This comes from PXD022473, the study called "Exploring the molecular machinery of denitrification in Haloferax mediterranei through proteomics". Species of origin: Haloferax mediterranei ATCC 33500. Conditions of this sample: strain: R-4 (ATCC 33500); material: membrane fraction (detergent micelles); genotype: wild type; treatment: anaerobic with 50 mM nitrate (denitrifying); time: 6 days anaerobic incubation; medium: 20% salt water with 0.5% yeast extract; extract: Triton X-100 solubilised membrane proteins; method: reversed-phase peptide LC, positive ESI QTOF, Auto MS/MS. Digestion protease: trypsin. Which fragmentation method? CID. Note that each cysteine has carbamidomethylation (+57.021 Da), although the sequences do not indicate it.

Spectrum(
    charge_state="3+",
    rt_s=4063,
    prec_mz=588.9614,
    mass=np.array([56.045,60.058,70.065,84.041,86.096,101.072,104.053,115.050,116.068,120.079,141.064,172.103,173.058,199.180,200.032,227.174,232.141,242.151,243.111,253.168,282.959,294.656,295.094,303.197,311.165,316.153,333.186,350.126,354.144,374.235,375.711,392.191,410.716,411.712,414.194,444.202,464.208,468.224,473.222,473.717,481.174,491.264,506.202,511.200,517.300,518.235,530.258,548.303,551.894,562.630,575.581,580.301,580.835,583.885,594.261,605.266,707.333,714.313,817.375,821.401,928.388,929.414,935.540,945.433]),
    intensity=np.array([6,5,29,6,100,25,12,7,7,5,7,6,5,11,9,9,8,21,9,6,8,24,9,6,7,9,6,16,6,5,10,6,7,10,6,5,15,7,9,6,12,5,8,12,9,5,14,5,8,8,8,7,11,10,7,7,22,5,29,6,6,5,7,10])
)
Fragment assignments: 232.141: y(2) +GR, 333.186: y(3) +T, 491.264: y(5) +TG, 294.656: y(6)(2+) +P, 817.375: y(9) +GGD, 945.433: y(10) +Q, 473.222: y(10)(2+), 227.174: b(2) +II, 707.333: b(6), 928.388: y(10)-NH3, 464.208: y(10)-H2O(2+), 199.180: a(2), 115.050: internal GG, 242.151: internal IQ, 414.194: internal PTGTG, 481.174: internal SDFM, 70.065: Imm-P, 86.096: Imm-L/I, 101.072: Imm-Q, 104.053: Imm-M, 120.079: Imm-F
Suggested sequence: IISDFMIQGGDPTGTGR
ID confidence: 90%
Elemental formula: C75H121N21O26S; Intensity explained: 53%; Observed mass: 1763.862 Da